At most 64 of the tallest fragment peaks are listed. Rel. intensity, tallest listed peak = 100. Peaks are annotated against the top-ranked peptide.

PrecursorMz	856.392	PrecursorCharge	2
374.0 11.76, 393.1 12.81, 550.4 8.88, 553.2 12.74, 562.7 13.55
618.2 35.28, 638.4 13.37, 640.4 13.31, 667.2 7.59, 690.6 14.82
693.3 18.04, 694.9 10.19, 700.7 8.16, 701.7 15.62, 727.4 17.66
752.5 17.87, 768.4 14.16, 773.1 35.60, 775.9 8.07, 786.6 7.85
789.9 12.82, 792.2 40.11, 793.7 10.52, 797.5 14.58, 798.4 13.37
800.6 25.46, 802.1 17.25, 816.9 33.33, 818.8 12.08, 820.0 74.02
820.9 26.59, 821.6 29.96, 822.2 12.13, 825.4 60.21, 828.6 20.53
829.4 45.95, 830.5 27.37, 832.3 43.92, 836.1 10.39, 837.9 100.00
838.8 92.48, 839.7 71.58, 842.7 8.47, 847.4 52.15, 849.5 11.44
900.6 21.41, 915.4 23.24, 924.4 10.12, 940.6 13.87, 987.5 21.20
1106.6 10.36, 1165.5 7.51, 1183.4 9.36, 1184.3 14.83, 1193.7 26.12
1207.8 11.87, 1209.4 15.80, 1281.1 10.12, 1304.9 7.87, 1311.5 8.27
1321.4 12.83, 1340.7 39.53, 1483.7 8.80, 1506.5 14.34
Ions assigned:
* 792.2 = y15^2
* 825.4 = b7
* 924.4 = b8 +V
* 1183.4 = b11 +SGD
* 1106.6 = y11-NH3
* 1165.5 = b11-H2O
* 847.4 = prec-H2O^2
Possible peptides:
1) ENSEEHVVSGDGVPEK | 90%
Modifications: none
Formula: C70H110N20O30
Monoisotopic mass: 1710.7697 Da
Backbone bonds with an ion: 4 of 15
Protein: Uncharacterized protein (KP509_37G060700, A0A8T2Q9V6)
Species: Ceratopteris richardii
Residues whose order the peaks leave open: N2-V7, S9-D11, G12-K16

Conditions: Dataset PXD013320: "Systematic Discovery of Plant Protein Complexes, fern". Sample origin: Ceratopteris richardii. Experimental condition: run type: fraction series; material: frond extract; extract: native extract, size exclusion chromatography. Proteins were cut into peptides with trypsin. The mass spectrometer was Orbitrap Fusion. Fragment m/z values are accurate only to about 0.5.